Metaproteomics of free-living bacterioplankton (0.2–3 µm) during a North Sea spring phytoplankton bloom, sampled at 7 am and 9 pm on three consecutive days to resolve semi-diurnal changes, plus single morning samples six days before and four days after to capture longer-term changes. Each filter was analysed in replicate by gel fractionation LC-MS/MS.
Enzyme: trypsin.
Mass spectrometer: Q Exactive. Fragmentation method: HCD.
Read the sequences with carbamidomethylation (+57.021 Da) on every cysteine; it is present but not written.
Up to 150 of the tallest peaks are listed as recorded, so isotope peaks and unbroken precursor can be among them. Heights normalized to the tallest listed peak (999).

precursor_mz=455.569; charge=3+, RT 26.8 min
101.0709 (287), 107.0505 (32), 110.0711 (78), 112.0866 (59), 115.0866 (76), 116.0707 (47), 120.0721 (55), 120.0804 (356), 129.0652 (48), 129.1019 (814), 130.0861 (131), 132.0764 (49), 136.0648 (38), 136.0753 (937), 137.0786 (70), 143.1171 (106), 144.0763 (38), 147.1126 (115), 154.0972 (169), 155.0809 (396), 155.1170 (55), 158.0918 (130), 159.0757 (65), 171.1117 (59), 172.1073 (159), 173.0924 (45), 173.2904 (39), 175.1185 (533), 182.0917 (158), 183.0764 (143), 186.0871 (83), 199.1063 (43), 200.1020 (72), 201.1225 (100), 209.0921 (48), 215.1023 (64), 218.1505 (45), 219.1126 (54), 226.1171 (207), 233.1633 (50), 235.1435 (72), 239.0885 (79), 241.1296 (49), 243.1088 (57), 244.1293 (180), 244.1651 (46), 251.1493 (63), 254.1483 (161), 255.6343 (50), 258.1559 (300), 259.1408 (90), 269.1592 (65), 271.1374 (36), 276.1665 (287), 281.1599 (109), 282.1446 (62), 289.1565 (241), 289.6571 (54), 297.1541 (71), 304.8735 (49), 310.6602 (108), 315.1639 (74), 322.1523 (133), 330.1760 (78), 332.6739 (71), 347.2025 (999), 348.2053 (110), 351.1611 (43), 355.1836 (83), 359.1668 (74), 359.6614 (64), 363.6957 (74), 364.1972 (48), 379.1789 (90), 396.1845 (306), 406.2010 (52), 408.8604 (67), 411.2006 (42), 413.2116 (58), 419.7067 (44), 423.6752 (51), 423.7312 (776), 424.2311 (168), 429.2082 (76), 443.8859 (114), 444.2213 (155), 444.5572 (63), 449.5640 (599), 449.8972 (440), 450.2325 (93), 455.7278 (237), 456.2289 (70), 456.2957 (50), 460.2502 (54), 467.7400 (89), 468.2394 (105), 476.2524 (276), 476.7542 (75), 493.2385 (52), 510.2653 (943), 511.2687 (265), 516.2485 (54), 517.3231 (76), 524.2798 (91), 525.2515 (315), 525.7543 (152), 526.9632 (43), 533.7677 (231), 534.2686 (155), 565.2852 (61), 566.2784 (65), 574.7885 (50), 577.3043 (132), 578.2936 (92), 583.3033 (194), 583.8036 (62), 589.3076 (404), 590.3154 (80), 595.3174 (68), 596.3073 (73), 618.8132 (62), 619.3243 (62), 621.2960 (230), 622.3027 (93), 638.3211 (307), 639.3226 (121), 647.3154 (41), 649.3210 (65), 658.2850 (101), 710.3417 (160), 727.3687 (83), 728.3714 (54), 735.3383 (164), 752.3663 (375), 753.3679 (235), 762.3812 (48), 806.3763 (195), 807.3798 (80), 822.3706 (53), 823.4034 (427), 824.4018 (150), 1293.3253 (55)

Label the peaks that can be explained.
175.1185 → y1
276.1665 → y2
347.2025 → y3
510.2653 → y4
255.6343 → y4^2+
638.3211 → y5
752.3663 → y6
823.4034 → y7
476.2524 → y8^2+
533.7677 → y9^2+
583.3033 → y10^2+
618.8132 → y11^2+
200.1020 → b2
727.3687 → b7
158.0918 → y1-17
258.1559 → y2-18
259.1408 → y2-17
330.1760 → y3-17
493.2385 → y4-17
621.2960 → y5-17
310.6602 → y5-18^2+
735.3383 → y6-17
806.3763 → y7-17
467.7400 → y8-17^2+
525.2515 → y9-17^2+
574.7885 → y10-17^2+
182.0917 → b2-18
183.0764 → b2-17
281.1599 → b3-18
282.1446 → b3-17
396.1845 → b4-18
524.2798 → b5-18
595.3174 → b6-18
596.3073 → b6-17
710.3417 → b7-17
355.1836 → b7-18^2+
419.7067 → b8-17^2+
101.0709 → a1
172.1073 → a2
449.5640 → precursor-18^3+
143.1171 → int AV-28
155.0809 → int AT-18
171.1117 → int AV
173.0924 → int AT
186.0871 → int AN
215.1023 → int VD
243.1088 → int NQ
244.1293 → int DK
315.1639 → int DKA
429.2082 → int DKAN
112.0866 → immonium R-17
136.0753 → immonium Y
137.0786 → immonium Y isotope
348.2053 → y3 isotope
449.8972 → precursor-18^3+ isotope
450.2325 → precursor-18^3+ 2nd isotope
468.2394 → y8-17^2+ isotope
476.7542 → y8^2+ isotope
511.2687 → y4 isotope
525.7543 → y9-17^2+ isotope
534.2686 → y9^2+ isotope
583.8036 → y10^2+ isotope
622.3027 → y5-17 isotope
639.3226 → y5 isotope
728.3714 → b7 isotope
753.3679 → y6 isotope
807.3798 → y7-17 isotope
824.4018 → y7 isotope

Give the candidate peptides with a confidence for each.
- QAVDKANQYATR | high, 99%

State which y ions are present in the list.
y1, y2, y3, y4, y5, y6, y7, y8, y9, y10 and y11.

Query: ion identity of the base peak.
Ion: y3. m/z: 347.2025. Corresponds to the last 3 residues (ATR), charge 1+.

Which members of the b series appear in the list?
b2 and b7.

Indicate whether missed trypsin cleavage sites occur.
1, after K5.